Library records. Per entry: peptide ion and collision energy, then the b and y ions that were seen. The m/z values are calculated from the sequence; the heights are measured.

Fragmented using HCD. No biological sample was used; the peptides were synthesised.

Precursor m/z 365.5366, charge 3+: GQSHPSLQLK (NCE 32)
mz 707.347 intens 1 = b7
mz 685.424 intens 100 = y6
mz 588.372 intens 36 = y5
mz 501.340 intens 16 = y4
mz 455.261 intens 3 = y8++
mz 411.745 intens 6 = y7++
mz 410.178 intens 1 = b4
mz 388.255 intens 13 = y3
mz 343.216 intens 28 = y6++
mz 260.197 intens 27 = y2
mz 186.087 intens 15 = b2
mz 147.113 intens 38 = y1

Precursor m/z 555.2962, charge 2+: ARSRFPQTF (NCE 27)
mz 882.447 intens 81 = y7
mz 639.314 intens 34 = y5
mz 618.347 intens 39 = b5
mz 519.778 intens 21 = y8++
mz 492.245 intens 71 = y4
mz 472.757 intens 80 = b8++
mz 471.279 intens 27 = b4
mz 422.233 intens 28 = b7++
mz 358.204 intens 29 = b6++
mz 267.134 intens 100 = y2
mz 228.146 intens 24 = b2
mz 166.086 intens 75 = y1

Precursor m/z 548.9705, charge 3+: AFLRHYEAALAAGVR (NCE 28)
mz 1172.621 intens 1 = b10
mz 1059.537 intens 11 = b9
mz 1020.547 intens 2 = y10
mz 988.500 intens 4 = b8
mz 917.463 intens 5 = b7
mz 857.484 intens 11 = y9
mz 788.420 intens 4 = b6
mz 787.434 intens 4 = y14++
mz 728.441 intens 33 = y8
mz 713.899 intens 22 = y13++
mz 686.362 intens 3 = b13++
mz 657.851 intens 6 = b12++
mz 657.404 intens 28 = y7
mz 625.357 intens 21 = b5
mz 622.333 intens 14 = b11++
mz 586.814 intens 24 = b10++
mz 586.367 intens 44 = y6
mz 579.307 intens 2 = y11++
mz 530.272 intens 100 = b9++
mz 510.777 intens 1 = y10++
mz 494.754 intens 92 = b8++
mz 488.298 intens 3 = b4
mz 473.283 intens 78 = y5
mz 459.235 intens 66 = b7++
mz 402.246 intens 35 = y4
mz 394.714 intens 12 = b6++
mz 364.724 intens 1 = y8++
mz 331.209 intens 13 = y3
mz 313.182 intens 5 = b5++
mz 293.687 intens 5 = y6++
mz 274.187 intens 1 = y2
mz 237.145 intens 1 = y5++
mz 219.113 intens 4 = b2
mz 175.119 intens 5 = y1

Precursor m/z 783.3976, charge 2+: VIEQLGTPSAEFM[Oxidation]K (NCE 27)
mz 1466.720 intens 1 = y13
mz 1419.682 intens 1 = b13
mz 1353.635 intens 13 = y12
mz 1272.647 intens 1 = b12
mz 1224.593 intens 8 = y11
mz 1125.579 intens 1 = b11
mz 1096.534 intens 33 = y10
mz 996.536 intens 1 = b10
mz 983.450 intens 100 = y9
mz 926.429 intens 18 = y8
mz 925.499 intens 1 = b9
mz 825.381 intens 100 = y7
mz 741.414 intens 8 = b7
mz 733.863 intens 1 = y13++
mz 728.328 intens 4 = y6
mz 677.321 intens 5 = y12++
mz 641.296 intens 5 = y5
mz 640.366 intens 5 = b6
mz 612.800 intens 4 = y11++
mz 583.345 intens 25 = b5
mz 570.259 intens 7 = y4
mz 548.771 intens 1 = y10++
mz 470.261 intens 40 = b4
mz 463.718 intens 1 = y8++
mz 441.217 intens 15 = y3
mz 413.194 intens 4 = y7++
mz 342.202 intens 17 = b3
mz 294.148 intens 9 = y2
mz 213.160 intens 42 = b2
mz 147.113 intens 3 = y1

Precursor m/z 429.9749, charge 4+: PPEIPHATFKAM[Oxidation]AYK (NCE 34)
mz 1046.534 intens 20 = y9
mz 975.497 intens 21 = y8
mz 874.449 intens 16 = y7
mz 761.890 intens 10 = y13++
mz 727.381 intens 21 = y6
mz 697.368 intens 13 = y12++
mz 671.351 intens 6 = b6
mz 640.826 intens 97 = y11++
mz 599.286 intens 43 = y5
mz 595.322 intens 8 = b11++
mz 592.300 intens 39 = y10++
mz 559.803 intens 8 = b10++
mz 540.613 intens 47 = y14+++
mz 534.292 intens 44 = b5
mz 528.249 intens 18 = y4
mz 524.262 intens 18 = b14+++
mz 523.771 intens 29 = y9++
mz 488.252 intens 25 = y8++
mz 465.248 intens 11 = y12+++
mz 437.728 intens 15 = y7++
mz 437.239 intens 100 = b4
mz 427.553 intens 16 = y11+++
mz 422.222 intens 22 = b8++
mz 397.217 intens 6 = b11+++
mz 395.202 intens 11 = y10+++
mz 381.213 intens 28 = y3
mz 371.698 intens 11 = b7++
mz 364.194 intens 5 = y6++
mz 336.179 intens 52 = b6++
mz 324.155 intens 23 = b3
mz 310.176 intens 33 = y2
mz 300.147 intens 6 = y5++
mz 243.132 intens 9 = y6+++
mz 195.113 intens 15 = b2
mz 147.113 intens 74 = y1

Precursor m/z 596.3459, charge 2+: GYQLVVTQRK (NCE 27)
mz 1045.579 intens 3 = b9
mz 971.600 intens 10 = y8
mz 843.541 intens 52 = y7
mz 761.419 intens 1 = b7
mz 730.457 intens 77 = y6
mz 660.372 intens 7 = b6
mz 631.389 intens 100 = y5
mz 567.835 intens 7 = y9++
mz 561.303 intens 26 = b5
mz 532.320 intens 43 = y4
mz 523.293 intens 2 = b9++
mz 486.303 intens 46 = y8++
mz 462.235 intens 41 = b4
mz 431.272 intens 9 = y3
mz 422.274 intens 9 = y7++
mz 365.732 intens 2 = y6++
mz 349.151 intens 79 = b3
mz 316.198 intens 1 = y5++
mz 303.214 intens 5 = y2
mz 221.092 intens 22 = b2
mz 147.113 intens 3 = y1

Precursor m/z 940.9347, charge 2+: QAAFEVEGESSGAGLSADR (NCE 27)
mz 1752.803 intens 1 = y18
mz 1706.750 intens 1 = b18
mz 1681.766 intens 13 = y17
mz 1610.729 intens 24 = y16
mz 1463.661 intens 33 = y15
mz 1433.654 intens 2 = b15
mz 1334.618 intens 52 = y14
mz 1320.570 intens 2 = b14
mz 1263.549 intens 2 = b13
mz 1235.550 intens 100 = y13
mz 1192.512 intens 1 = b12
mz 1135.490 intens 2 = b11
mz 1106.507 intens 94 = y12
mz 1049.486 intens 16 = y11
mz 1048.458 intens 2 = b10
mz 961.426 intens 7 = b9
mz 920.443 intens 61 = y10
mz 876.905 intens 1 = y18++
mz 833.411 intens 30 = y9
mz 832.384 intens 5 = b8
mz 805.868 intens 3 = y16++
mz 775.362 intens 13 = b7
mz 746.379 intens 26 = y8
mz 732.334 intens 2 = y15++
mz 689.358 intens 8 = y7
mz 667.813 intens 3 = y14++
mz 646.320 intens 15 = b6
mz 618.321 intens 31 = y6
mz 561.299 intens 6 = y5
mz 553.757 intens 1 = y12++
mz 547.251 intens 21 = b5
mz 448.215 intens 29 = y4
mz 418.208 intens 13 = b4
mz 361.183 intens 8 = y3
mz 290.146 intens 7 = y2
mz 271.140 intens 37 = b3
mz 200.103 intens 30 = b2
mz 175.119 intens 11 = y1

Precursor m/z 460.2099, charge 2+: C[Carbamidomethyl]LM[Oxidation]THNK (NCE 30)
mz 759.382 intens 22 = y6
mz 646.298 intens 100 = y5
mz 499.262 intens 53 = y4
mz 421.157 intens 19 = b3
mz 398.215 intens 37 = y3
mz 387.157 intens 6 = b6++
mz 380.195 intens 9 = y6++
mz 274.122 intens 55 = b2
mz 261.156 intens 78 = y2
mz 147.113 intens 62 = y1

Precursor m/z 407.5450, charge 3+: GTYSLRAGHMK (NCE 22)
mz 582.303 intens 1 = y10++
mz 543.271 intens 1 = y5
mz 537.761 intens 2 = b10++
mz 531.779 intens 100 = y9++
mz 472.241 intens 1 = b9++
mz 472.234 intens 1 = y4
mz 450.248 intens 25 = y8++
mz 406.732 intens 4 = y7++
mz 350.190 intens 1 = y6++
mz 278.153 intens 1 = y2
mz 159.076 intens 11 = b2
mz 147.113 intens 2 = y1

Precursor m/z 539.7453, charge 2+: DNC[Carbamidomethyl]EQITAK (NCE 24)
mz 849.413 intens 100 = y7
mz 689.383 intens 65 = y6
mz 647.209 intens 4 = b5
mz 560.340 intens 54 = y5
mz 519.150 intens 14 = b4
mz 482.232 intens 15 = y8++
mz 432.282 intens 31 = y4
mz 425.210 intens 72 = y7++
mz 390.108 intens 29 = b3
mz 319.198 intens 81 = y3
mz 230.077 intens 39 = b2
mz 218.150 intens 23 = y2
mz 147.113 intens 34 = y1